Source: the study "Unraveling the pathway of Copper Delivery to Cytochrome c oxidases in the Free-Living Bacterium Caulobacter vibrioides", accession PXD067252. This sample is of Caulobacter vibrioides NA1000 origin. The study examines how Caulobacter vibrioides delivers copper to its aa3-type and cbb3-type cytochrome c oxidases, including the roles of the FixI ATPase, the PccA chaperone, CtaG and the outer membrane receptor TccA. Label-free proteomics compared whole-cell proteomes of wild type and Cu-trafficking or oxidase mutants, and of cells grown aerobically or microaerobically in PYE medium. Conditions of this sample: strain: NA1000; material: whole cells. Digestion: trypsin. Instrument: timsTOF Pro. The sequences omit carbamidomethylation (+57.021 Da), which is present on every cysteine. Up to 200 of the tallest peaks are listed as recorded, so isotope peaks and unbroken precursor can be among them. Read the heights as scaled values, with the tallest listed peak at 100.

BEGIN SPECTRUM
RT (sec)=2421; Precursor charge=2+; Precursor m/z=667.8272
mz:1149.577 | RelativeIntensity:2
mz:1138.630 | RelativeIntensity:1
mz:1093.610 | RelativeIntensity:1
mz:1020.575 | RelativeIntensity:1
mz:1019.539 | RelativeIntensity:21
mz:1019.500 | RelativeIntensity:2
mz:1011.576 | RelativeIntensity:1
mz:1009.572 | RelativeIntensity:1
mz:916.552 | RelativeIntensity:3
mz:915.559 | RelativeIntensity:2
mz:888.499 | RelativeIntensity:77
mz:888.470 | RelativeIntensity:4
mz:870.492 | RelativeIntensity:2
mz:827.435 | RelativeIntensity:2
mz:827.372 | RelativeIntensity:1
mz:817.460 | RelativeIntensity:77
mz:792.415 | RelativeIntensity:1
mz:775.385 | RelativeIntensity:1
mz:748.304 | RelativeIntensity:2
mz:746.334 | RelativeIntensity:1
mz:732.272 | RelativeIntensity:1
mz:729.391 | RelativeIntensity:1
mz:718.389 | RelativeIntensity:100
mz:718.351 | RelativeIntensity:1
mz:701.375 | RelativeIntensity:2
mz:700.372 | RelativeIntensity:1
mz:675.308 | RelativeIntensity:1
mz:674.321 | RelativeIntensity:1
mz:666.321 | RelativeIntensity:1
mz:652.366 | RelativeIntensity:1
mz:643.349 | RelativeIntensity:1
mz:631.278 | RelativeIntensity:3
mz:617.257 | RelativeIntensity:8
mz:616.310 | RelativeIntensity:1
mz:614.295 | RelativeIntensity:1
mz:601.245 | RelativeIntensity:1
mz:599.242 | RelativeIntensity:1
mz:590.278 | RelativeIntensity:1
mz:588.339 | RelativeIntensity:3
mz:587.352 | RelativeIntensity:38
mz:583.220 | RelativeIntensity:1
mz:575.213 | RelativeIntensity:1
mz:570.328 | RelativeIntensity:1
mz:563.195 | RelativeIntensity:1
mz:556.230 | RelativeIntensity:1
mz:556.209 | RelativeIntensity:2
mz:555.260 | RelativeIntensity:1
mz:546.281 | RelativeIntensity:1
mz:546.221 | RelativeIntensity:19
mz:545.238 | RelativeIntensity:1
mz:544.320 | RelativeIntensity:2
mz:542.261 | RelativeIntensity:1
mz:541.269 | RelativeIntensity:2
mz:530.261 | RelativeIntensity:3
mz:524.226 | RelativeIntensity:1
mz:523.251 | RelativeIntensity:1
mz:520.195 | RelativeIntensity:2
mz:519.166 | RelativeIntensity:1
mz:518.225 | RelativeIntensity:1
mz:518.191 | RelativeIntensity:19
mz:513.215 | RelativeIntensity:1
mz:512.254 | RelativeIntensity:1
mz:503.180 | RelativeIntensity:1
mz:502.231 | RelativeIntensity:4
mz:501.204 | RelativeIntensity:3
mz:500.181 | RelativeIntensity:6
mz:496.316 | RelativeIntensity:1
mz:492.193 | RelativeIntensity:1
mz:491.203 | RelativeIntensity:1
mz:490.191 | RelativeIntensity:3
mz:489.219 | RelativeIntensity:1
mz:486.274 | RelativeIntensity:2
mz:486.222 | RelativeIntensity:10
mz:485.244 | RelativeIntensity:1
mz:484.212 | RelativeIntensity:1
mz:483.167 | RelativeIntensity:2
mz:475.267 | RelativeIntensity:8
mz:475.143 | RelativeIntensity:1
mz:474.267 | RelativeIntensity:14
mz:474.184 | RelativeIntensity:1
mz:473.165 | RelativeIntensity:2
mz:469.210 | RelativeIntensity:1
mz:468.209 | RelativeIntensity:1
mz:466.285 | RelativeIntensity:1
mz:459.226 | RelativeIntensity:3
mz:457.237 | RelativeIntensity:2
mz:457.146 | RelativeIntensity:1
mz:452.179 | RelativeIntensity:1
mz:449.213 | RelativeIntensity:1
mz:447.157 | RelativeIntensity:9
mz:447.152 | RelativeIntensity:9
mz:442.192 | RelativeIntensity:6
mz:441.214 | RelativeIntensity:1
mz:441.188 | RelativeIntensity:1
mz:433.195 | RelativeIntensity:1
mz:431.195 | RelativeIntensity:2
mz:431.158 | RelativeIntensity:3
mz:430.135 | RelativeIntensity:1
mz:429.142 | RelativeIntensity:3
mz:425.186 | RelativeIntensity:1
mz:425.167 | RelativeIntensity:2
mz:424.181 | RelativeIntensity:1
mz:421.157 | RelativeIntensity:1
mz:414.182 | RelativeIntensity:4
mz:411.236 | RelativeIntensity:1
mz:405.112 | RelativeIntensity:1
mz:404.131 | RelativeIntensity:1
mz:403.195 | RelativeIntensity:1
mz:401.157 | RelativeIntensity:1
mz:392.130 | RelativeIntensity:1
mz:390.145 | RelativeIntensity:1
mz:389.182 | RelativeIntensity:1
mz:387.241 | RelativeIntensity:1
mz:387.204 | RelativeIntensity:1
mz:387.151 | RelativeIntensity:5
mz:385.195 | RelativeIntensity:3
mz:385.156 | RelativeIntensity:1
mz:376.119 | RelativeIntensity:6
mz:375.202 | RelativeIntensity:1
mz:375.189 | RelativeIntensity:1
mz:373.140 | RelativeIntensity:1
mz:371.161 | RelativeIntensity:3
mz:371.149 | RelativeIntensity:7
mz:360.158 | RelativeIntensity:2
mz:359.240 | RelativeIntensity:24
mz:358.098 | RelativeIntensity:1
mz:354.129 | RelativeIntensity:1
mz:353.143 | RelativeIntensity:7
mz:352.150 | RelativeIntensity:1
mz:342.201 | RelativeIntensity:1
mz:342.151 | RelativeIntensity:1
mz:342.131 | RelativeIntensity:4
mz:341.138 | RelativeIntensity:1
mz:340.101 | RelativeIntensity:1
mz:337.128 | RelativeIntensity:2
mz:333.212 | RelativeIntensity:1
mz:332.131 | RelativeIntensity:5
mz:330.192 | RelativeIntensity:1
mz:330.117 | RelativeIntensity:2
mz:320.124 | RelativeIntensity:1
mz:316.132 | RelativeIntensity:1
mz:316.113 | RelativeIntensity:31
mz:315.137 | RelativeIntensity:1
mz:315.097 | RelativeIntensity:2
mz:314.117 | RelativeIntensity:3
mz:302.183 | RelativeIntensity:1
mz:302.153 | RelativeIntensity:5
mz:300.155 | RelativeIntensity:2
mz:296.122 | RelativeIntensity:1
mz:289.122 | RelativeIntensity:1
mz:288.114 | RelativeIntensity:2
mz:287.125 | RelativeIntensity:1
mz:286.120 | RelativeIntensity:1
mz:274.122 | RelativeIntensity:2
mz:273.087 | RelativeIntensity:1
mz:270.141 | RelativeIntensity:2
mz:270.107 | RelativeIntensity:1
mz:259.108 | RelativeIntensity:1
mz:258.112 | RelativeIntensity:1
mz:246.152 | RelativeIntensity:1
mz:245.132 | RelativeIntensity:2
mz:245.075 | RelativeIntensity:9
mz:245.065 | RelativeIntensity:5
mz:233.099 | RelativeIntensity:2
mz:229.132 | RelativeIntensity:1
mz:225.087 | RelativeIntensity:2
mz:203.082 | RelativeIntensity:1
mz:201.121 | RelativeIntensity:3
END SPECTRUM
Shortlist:
1) ADEMAVMIDIAR, confident
Mods: none | Share of listed intensity explained: 65% | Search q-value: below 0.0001 | Species: Caulobacter vibrioides | Residues the ladder does not order: A1-E3, A11-R12
Peak assignments: 229.132 is y2-17, 245.075 is internal-DE, 245.132 is internal-MI, 246.152 is y2, 288.114 is a3, 300.155 is internal-DIA, 302.153 is internal-MAV, 316.113 is b3, 342.201 is internal-IDI, 359.240 is y3, 360.158 is internal-MID, 376.119 is internal-DEM, 429.142 is b4-18, 431.195 is internal-EMAV, 433.195 is internal-MAVM, 447.152 is b4, 457.237 is y4-17, 459.226 is internal-VMID, 474.267 is y4, 475.267 is y4 iso1, 500.181 is b5-18, 518.191 is b5, 570.328 is y5-17, 587.352 is y5, 599.242 is b6-18, 617.257 is b6, 700.372 is y6-18, 701.375 is y6-17, 718.389 is y6, 748.304 is b7, 817.460 is y7, 870.492 is y8-18, 888.499 is y8, 1019.539 is y9